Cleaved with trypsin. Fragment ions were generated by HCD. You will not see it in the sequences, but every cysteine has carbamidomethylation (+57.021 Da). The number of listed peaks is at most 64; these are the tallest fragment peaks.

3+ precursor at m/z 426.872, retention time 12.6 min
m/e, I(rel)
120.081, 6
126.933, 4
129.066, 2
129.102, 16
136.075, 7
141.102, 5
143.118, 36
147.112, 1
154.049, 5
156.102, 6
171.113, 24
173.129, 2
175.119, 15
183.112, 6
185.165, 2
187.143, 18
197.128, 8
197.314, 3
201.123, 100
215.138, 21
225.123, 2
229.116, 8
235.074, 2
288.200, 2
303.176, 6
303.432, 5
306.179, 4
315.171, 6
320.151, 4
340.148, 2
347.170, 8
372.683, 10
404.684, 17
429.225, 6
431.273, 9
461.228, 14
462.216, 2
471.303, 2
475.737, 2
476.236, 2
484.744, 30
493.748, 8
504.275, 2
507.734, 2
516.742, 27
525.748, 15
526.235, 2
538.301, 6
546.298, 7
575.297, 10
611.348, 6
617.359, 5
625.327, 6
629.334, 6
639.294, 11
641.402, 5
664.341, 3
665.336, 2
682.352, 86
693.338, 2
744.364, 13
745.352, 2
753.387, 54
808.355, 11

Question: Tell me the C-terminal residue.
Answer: Arginine, R.

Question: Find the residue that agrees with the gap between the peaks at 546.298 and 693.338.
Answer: The two peaks differ by 147.040; this matches methionine (M) with oxidation, residue mass 147.035.

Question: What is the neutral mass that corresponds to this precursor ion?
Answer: The expression (m/z − 1.00728) × 3 evaluates to 1277.594 Da.

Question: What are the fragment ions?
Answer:
- a2, 201.123
- y8-H2O^2+, 516.742
- y6^2+, 404.684
- y8^2+, 525.748
- y1, 175.119
- y7^2+, 461.228
- y6-CH4SO, 744.364
- y6, 808.355
- y6-CH4SO^2+, 372.683
- y3, 431.273
- b2, 229.116
- y8-CH4SO^2+, 493.748
- y5^2+, 347.170
- y4, 546.298
- y5-CH4SO^2+, 315.171
- y2, 303.176
- y7-CH4SO^2+, 429.225
- y5-CH4SO, 629.334
- y5, 693.338
- b3-H2O, 340.148

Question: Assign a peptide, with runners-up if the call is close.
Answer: DIEIDM(ox)DKQR
Confidence: 0.99

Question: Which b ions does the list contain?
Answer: b2.